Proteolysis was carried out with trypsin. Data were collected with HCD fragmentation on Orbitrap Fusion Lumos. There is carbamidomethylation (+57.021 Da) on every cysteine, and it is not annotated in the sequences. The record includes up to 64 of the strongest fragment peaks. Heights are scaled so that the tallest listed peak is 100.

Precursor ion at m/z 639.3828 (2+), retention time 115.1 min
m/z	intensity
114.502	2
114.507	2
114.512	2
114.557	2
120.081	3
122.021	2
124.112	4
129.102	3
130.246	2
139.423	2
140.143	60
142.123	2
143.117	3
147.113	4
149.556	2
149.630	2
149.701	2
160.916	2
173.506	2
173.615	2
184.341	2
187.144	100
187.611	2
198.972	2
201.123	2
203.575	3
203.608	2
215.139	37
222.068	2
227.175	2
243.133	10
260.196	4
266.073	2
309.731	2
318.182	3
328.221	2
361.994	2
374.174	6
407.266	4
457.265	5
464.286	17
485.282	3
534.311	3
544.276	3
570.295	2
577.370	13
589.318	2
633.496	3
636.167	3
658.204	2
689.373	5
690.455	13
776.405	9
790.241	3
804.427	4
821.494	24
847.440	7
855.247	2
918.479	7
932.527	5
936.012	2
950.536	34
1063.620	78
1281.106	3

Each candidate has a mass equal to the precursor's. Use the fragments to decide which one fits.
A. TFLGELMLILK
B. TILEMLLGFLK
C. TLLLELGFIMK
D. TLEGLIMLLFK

Answer: B
b and y ions matched: 2 for A, 12 for B, 5 for C and 4 for D.

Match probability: 99%
Marked peaks:
imm(F) 120.081
y1-H2O 129.102
y1 147.113
a2 187.144
b2 215.139
internal IL 227.175
internal LE 243.133
y2 260.196
internal LGF 318.182
b3 328.221
internal LEM 374.174
y3 407.266
b4 457.265
y4 464.286
b5-H2O 570.295
y5 577.370
y6 690.455
y7 821.494
y8-H2O 932.527
y8 950.536
y9 1063.620